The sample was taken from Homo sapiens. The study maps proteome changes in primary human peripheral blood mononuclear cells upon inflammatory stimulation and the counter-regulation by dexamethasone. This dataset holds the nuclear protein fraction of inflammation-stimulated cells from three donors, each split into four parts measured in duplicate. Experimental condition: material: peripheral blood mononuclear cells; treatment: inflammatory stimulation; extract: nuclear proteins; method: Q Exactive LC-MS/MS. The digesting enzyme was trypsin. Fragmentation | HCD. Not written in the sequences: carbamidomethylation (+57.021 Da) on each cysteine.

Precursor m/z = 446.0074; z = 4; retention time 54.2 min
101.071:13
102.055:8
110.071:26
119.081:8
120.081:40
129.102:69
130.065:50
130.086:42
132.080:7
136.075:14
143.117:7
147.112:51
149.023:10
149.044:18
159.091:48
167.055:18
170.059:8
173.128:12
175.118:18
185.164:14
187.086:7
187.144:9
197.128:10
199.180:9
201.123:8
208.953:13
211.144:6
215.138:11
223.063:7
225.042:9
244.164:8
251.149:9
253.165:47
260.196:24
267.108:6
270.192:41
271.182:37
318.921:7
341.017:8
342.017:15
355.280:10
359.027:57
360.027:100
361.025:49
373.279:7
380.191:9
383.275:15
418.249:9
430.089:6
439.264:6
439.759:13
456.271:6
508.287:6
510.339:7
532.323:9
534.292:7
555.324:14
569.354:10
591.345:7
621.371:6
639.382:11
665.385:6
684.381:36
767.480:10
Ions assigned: 147.112: y1 | 260.196: y2 | 373.279: y3 | 187.144: y3^2+ | 510.339: y4 | 639.382: y5 | 767.480: y6 | 270.192: b2 | 383.275: b3 | 569.354: b4 | 684.381: b5 | 129.102: y1-H2O | 130.086: y1-NH3 | 621.371: y5-H2O | 439.264: y7-H2O^2+ | 439.759: y7-NH3^2+ | 253.165: b2-NH3 | 355.280: a3 | 380.191: int EHL | 456.271: int RIW | 508.287: int KEHL | 101.071: imm. Q | 102.055: imm. E | 110.071: imm. H | 159.091: imm. W
Suggested sequence: LRIWDTTQKEHLLK (99%)
PTMs: none | Calculated monoisotopic mass: 1779.9996 Da | Measured neutral mass: 1780.000 Da